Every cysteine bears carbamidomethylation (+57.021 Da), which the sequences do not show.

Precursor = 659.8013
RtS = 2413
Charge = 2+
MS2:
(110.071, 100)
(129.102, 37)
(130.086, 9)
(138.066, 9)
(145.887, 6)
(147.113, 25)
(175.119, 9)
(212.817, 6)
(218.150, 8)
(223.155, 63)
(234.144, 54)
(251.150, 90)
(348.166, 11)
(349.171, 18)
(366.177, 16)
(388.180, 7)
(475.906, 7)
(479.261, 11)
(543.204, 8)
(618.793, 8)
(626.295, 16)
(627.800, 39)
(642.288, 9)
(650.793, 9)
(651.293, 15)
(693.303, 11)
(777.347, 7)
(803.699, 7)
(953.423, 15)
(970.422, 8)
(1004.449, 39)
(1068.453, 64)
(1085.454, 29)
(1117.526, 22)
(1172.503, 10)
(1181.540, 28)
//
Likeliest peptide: HLDIM(+15.99)TNEDSK
Reliability: 99%
PTMs: oxidation on M5; Chemical formula: C53H87N15O22S; Calculated mass: 1317.5871 Da; Error: +0.7 ppm; Cleavages seen: 8 of 10; Stretches of unproven order: T6-E8
Matched peaks: 147.113 y1, 234.144 y2, 349.171 y3, 693.303 y6, 953.423 y8, 1068.453 y9, 1181.540 y10, 251.150 b2, 366.177 b3, 479.261 b4, 626.295 b5, 970.422 b8, 1085.454 b9, 129.102 y1-H2O, 130.086 y1-NH3, 1004.449 y9-CH4SO, 348.166 b3-H2O, 223.155 a2, 627.800 precursor-CH4SO²⁺, 650.793 precursor-H2O²⁺, 651.293 precursor-NH3²⁺, 110.071 imm(H)

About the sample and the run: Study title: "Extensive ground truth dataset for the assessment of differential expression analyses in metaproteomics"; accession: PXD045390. For digestion, trypsin was used. Fragmentation: HCD; instrument: Orbitrap Exploris 480.